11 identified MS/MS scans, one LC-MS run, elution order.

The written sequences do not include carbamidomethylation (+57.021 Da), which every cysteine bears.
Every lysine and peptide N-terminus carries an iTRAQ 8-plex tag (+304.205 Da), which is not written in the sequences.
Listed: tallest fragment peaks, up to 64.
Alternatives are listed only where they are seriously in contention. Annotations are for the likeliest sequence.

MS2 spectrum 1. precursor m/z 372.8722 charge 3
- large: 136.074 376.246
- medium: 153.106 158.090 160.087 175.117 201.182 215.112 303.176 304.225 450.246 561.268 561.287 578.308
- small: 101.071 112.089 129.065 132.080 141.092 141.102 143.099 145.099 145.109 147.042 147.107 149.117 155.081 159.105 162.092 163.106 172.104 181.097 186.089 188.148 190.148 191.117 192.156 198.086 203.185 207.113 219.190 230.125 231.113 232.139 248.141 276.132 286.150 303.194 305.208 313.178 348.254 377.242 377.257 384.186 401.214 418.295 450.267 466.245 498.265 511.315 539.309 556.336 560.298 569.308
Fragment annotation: 101.071 is imm Q, 129.065 is AG internal, 136.074 is imm Y, 158.090 is y1-NH3, 175.117 is y1, 215.112 is y2-NH3, 232.139 is y2, 276.132 is QF internal, 286.150 is y3-NH3, 303.176 is y3, 305.208 is whole tag, 348.254 is a1, 376.246 is b1, 450.246 is y4, 511.315 is a2, 539.309 is b2, 561.287 is y5-NH3, 578.308 is y5
Candidates:
  AYQFAGR | 0.99
Formula: C44[13C]7H77N14[15N]O13 | Order not fixed by the main ion series: none

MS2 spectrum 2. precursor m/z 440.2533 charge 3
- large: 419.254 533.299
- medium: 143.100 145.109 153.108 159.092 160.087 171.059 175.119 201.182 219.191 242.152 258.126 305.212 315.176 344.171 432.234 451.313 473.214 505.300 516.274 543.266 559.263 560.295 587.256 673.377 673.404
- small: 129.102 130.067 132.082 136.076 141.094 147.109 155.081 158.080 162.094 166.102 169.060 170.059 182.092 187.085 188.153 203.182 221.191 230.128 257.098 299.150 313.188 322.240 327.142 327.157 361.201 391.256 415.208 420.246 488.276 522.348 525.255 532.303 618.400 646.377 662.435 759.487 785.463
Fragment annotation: 159.092 is imm W, 175.119 is y1, 305.212 is whole tag, 313.188 is IQA internal, 344.171 is y2-NH3, 361.201 is y2, 391.256 is a1, 415.208 is y3-NH3, 419.254 is b1, 432.234 is y3, 505.300 is a2, 516.274 is b2-NH3, 533.299 is b2, 543.266 is y4-NH3, 560.295 is y4, 646.377 is b3, 673.377 is y5
Candidates:
  NNIIQAWR | 0.99
Formula: C52[13C]7H95N18[15N]O15 | Order not fixed by the main ion series: none

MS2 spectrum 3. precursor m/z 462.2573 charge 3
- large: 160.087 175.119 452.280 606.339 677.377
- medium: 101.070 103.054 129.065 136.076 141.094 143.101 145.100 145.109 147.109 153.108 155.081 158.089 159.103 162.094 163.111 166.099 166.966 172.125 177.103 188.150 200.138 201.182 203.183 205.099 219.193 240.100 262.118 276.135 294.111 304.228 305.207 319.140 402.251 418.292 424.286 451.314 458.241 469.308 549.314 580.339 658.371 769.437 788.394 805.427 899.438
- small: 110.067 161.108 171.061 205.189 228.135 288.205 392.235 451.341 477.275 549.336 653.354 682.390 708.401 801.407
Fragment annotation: 175.119 is y1, 276.135 is AGF internal, 288.205 is y2, 319.140 is GFN internal, 402.251 is y3, 424.286 is a1, 452.280 is b1, 549.314 is y4, 580.339 is b2, 606.339 is y5, 677.377 is y6, 708.401 is b3, 788.394 is y7-NH3, 805.427 is y7
Candidates:
  FQQAGFNLR | 0.99
Formula: C56[13C]7H97N18[15N]O16 | Order not fixed by the main ion series: none

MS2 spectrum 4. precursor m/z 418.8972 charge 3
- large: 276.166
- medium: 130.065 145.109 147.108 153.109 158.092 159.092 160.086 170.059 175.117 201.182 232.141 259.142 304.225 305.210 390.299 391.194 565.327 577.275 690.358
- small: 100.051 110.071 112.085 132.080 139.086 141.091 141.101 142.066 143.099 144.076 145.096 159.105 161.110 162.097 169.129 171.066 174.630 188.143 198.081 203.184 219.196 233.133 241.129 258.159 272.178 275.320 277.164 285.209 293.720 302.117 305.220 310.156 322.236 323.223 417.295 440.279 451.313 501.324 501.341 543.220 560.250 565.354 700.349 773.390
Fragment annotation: 158.092 is y1-NH3, 159.092 is imm W, 175.117 is y1, 258.159 is y2-H2O, 259.142 is y2-NH3, 276.166 is y2, 305.210 is whole tag, 390.299 is a1, 391.194 is y3, 560.250 is y4-NH3, 565.327 is b2, 577.275 is y4, 690.358 is y5, 773.390 is y6-CH4SO
Candidates:
  LM[Oxidation]IWDTR | 0.95
  IM[Oxidation]IWDTR | 0.05
Mass alone cannot separate the I and L versions.
Formula: C49[13C]7H91N14[15N]O15S | Order not fixed by the main ion series: L1-M2

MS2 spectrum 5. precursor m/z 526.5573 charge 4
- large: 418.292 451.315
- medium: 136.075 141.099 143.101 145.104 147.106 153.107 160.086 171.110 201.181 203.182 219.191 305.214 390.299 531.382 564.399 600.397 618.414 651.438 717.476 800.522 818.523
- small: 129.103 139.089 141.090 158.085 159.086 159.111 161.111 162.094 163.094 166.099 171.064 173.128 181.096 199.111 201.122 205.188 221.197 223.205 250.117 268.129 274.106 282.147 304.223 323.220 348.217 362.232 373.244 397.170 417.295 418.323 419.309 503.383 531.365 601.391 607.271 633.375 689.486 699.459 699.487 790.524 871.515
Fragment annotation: 136.075 is imm Y, 173.128 is LS-CO internal, 201.122 is LS internal, 305.214 is whole tag, 390.299 is a1, 418.292 is b1, 451.315 is y1, 503.383 is a2, 531.382 is b2, 564.399 is y2, 600.397 is b3-H2O, 618.414 is b3, 651.438 is y3, 689.486 is a4, 699.459 is b4-H2O, 717.476 is b4, 790.524 is a5, 800.522 is b5-H2O, 818.523 is b5, 871.515 is y5
Candidates:
  LLSVTPTSEGYSIK | 0.99
Formula: C81[13C]14H159N21[15N]2O29 | Order not fixed by the main ion series: P6-E9, G10-Y11

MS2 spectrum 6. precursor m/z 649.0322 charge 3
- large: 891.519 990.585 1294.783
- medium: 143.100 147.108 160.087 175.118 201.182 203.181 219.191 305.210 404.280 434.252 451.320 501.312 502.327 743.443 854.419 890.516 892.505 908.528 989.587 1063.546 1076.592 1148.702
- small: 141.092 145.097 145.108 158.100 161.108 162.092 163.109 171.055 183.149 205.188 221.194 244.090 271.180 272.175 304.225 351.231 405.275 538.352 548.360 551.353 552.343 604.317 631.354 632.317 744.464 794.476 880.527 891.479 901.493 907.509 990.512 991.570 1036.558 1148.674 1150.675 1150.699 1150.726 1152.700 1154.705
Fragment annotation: 305.210 is whole tag, 434.252 is b1, 451.320 is y1, 538.352 is y2, 632.317 is b3-H2O, 854.419 is b5, 1148.702 is y8
Candidates:
  EESFGPIMVISK | 0.90
Formula: C74[13C]14H145N19[15N]2O25S | Order not fixed by the main ion series: E2-F4, P6-I10

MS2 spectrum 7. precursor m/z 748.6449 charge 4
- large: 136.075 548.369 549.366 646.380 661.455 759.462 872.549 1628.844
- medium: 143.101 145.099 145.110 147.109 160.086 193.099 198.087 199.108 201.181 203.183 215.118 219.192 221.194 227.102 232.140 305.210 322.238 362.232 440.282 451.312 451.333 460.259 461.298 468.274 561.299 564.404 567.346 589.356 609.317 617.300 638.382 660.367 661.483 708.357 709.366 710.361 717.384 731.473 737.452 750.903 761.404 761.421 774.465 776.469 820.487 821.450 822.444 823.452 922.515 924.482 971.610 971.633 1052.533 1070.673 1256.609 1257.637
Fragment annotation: 136.075 is imm Y, 215.118 is y2-NH3, 232.140 is y2, 440.282 is a1, 460.259 is y4, 468.274 is b1, 561.299 is y5, 567.346 is b2, 638.382 is b3, 660.367 is y6, 737.452 is b4, 750.903 is b11²⁺, 761.421 is y7, 820.487 is b5-CH4SO, 924.482 is y8, 1052.533 is y10, 1257.637 is b21-H2O²⁺, 1628.844 is b12
Candidates:
  YVAVM[Oxidation]PPHIGDQPLTGAYTVTLDGR | 0.98
Formula: C127[13C]7H211N34[15N]O40S | Order not fixed by the main ion series: M5-D11, P13-T15, G16-A17, L22-D23, G24-R25

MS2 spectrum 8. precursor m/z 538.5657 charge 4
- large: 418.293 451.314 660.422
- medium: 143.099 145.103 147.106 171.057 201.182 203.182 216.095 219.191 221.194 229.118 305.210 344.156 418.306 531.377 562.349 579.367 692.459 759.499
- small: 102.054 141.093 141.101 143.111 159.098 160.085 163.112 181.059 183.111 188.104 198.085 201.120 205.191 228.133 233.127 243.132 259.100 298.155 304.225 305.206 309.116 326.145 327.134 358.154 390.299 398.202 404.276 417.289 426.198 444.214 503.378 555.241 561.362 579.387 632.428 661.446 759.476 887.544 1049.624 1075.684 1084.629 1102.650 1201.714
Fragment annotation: 102.054 is imm E, 228.133 is VQ internal, 229.118 is EV internal, 243.132 is LE internal, 305.210 is whole tag, 326.145 is QSQ-H2O internal, 344.156 is QSQ internal, 390.299 is a1, 418.293 is b1, 451.314 is y1, 503.378 is a2, 531.377 is b2, 561.362 is y2-H2O, 562.349 is y2-NH3, 579.367 is y2, 632.428 is a3, 660.422 is b3, 692.459 is y3, 759.499 is b4, 887.544 is b5, 1049.624 is y6, 1084.629 is b7-H2O, 1102.650 is b7, 1201.714 is b8
Candidates:
  LLEVQSQVEELQK | 0.99
Formula: C81[13C]14H163N23[15N]2O30 | Order not fixed by the main ion series: S6-Q7

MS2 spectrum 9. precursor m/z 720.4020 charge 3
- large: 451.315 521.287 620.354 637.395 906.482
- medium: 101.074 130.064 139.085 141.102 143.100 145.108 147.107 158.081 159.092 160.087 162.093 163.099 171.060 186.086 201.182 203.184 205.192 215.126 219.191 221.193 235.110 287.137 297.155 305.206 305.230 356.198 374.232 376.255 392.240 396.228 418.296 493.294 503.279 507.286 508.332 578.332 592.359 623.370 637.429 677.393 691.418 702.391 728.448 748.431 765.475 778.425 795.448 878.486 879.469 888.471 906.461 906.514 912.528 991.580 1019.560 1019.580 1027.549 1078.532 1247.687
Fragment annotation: 159.092 is imm W, 186.086 is GQ internal, 287.137 is TGQ internal, 392.240 is b1, 451.315 is y1, 493.294 is a2, 503.279 is b2-H2O, 521.287 is b2, 592.359 is a3, 620.354 is b3, 637.395 is y2, 748.431 is y3-NH3, 778.425 is b5, 878.486 is a6, 888.471 is b6-H2O, 906.482 is b6, 912.528 is y4, 1019.560 is b7, 1027.549 is y5, 1247.687 is b9
Candidates:
  SEVTGQLIDFQWK | 0.99
Formula: C85[13C]14H155N23[15N]2O28 | Order not fixed by the main ion series: T4-G5, F10-Q11

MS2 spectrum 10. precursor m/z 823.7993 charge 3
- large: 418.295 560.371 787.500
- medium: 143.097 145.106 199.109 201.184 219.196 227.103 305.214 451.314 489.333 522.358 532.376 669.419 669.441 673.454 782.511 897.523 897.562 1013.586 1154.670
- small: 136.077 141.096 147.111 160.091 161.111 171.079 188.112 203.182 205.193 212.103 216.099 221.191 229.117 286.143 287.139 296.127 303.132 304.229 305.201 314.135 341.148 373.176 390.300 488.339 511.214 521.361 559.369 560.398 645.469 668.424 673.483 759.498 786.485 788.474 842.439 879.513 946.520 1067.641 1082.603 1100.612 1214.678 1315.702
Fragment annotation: 199.109 is PE-CO internal, 212.103 is NP internal, 216.099 is NT internal, 227.103 is PE internal, 229.117 is LD internal, 303.132 is SNT internal, 305.214 is whole tag, 314.135 is PES internal, 390.300 is a1, 418.295 is b1, 451.314 is y1, 489.333 is b2, 522.358 is y2, 532.376 is a3, 560.371 is b3, 669.419 is y3, 673.454 is b4, 759.498 is a5, 782.511 is y4, 787.500 is b5, 879.513 is y5-H2O, 897.523 is y5, 946.520 is y15-H2O²⁺, 1013.586 is b7, 1067.641 is y7, 1082.603 is b8-H2O, 1100.612 is b8, 1154.670 is y8, 1214.678 is b9, 1315.702 is b10
Candidates:
  LAALNPESNTSGLDIFAK | 0.99
Formula: C96[13C]14H181N27[15N]2O34 | Order not fixed by the main ion series: P6-E7, G12-L13

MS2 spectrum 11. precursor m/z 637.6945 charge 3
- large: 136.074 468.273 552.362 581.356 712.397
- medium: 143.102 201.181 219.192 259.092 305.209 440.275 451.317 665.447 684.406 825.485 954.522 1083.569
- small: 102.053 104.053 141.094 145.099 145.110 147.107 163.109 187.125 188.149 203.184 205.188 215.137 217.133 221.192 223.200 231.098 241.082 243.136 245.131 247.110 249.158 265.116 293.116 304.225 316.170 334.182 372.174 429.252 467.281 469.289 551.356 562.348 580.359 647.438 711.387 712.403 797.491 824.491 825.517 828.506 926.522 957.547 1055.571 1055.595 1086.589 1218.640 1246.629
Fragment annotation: 102.053 is imm E, 104.053 is imm M, 136.074 is imm Y, 215.137 is LT internal, 231.098 is EE-CO internal, 241.082 is EE-H2O internal, 245.131 is LM internal, 259.092 is EE internal, 305.209 is whole tag, 372.174 is IEE internal, 440.275 is a1, 451.317 is y1, 468.273 is b1, 552.362 is y2, 581.356 is b2, 647.438 is y3-H2O, 665.447 is y3, 684.406 is a3, 712.403 is b3, 797.491 is a4, 825.485 is b4, 828.506 is y4, 926.522 is a5, 954.522 is b5, 957.547 is y5, 1055.571 is a6, 1083.569 is b6, 1086.589 is y6, 1218.640 is a7, 1246.629 is b7
Candidates:
  YLMIEEYLTK | 0.99
Formula: C75[13C]14H143N17[15N]2O24S | Order not fixed by the main ion series: none

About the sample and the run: This sample is of Mus musculus origin. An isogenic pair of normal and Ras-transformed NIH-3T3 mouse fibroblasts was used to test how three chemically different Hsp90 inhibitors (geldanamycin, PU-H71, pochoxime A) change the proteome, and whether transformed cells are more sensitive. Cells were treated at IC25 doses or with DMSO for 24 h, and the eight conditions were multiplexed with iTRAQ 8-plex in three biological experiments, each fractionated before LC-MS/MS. Protein cleavage by trypsin. Acquisition was done on TripleTOF 5600.